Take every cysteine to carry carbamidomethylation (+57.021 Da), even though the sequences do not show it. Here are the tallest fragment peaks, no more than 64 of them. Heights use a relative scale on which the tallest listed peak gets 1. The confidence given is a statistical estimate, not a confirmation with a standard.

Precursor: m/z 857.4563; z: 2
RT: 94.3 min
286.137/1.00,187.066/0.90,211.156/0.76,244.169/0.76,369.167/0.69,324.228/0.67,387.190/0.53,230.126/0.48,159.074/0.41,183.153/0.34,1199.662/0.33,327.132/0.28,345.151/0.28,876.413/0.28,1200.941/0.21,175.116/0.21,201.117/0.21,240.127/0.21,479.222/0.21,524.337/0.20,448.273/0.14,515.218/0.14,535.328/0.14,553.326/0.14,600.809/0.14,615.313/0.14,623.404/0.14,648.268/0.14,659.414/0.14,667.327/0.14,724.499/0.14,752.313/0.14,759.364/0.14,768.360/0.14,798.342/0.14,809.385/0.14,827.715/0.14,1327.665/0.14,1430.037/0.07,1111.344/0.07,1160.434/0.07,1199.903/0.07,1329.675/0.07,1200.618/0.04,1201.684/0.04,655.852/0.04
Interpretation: DAVTQPLLVEAEGFPK
Confidence: 90%
Modified residues: none
Formula: C78H124N18O25
Calculated monoisotopic mass: 1712.8985 Da
Matched intensity: 49%
Cleavages seen: 7 of 15
From protein: TEP1-F (Q8IT76)
Species: Ornithodoros moubata
Labelled peaks:
- 159.074: a2
- 187.066: b2
- 244.169: y2
- 286.137: b3
- 324.228: internal PLL
- 369.167: b4-H2O
- 387.190: b4
- 448.273: y4
- 655.852: y12-NH3^2+
- 759.364: y7-H2O
- 876.413: y8
- 1199.662: y11

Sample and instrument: Source species: Ornithodoros moubata. Pilocarpine-stimulated saliva; in-solution trypsin digestion (DTT, iodoacetamide); pooled digest analysed by nanoLC C18, 45 min gradient, positive ESI on TripleTOF 6600+ in DDA mode (top 100) for spectral library. Conditions of this sample: material: saliva; time: adult, newly moulted, 4 months old; treatment: pilocarpine-stimulated salivation. The sample was digested using trypsin. Instrument | TripleTOF 6600.